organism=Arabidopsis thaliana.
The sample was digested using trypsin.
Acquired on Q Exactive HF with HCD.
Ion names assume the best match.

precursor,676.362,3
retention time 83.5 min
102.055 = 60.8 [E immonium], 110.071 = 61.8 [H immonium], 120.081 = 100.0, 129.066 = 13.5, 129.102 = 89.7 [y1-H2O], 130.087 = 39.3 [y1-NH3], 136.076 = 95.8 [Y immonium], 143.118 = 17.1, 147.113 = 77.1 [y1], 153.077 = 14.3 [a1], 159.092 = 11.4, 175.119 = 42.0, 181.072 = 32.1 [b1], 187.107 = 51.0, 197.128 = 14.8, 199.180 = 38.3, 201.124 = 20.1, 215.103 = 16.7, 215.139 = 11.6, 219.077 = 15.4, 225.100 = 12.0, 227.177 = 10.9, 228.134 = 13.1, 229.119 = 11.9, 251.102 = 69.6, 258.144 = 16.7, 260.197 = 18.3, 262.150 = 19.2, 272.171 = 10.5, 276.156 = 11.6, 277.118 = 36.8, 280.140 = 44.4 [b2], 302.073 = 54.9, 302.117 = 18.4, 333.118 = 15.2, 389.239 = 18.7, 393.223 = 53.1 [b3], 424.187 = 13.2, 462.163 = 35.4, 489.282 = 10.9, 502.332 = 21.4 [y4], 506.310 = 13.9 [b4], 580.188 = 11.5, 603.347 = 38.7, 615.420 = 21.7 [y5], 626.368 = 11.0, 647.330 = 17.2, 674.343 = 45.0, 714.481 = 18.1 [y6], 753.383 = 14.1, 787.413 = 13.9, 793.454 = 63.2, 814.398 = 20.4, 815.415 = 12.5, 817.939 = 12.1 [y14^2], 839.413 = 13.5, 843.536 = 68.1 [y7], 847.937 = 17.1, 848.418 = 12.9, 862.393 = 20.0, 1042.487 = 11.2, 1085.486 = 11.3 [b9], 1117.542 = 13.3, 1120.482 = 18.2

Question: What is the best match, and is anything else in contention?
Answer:
1) [Carbamyl]-HVILYEDGDVEVLNLKK (0.90)

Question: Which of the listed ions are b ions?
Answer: b1, b2, b3, b4 and b9.

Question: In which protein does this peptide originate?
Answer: Sister chromatid cohesion protein PDS5 homolog A (PDS5A, B6EUB3), residues 1397 to 1413; the same sequence is also encoded elsewhere (other genes: 4).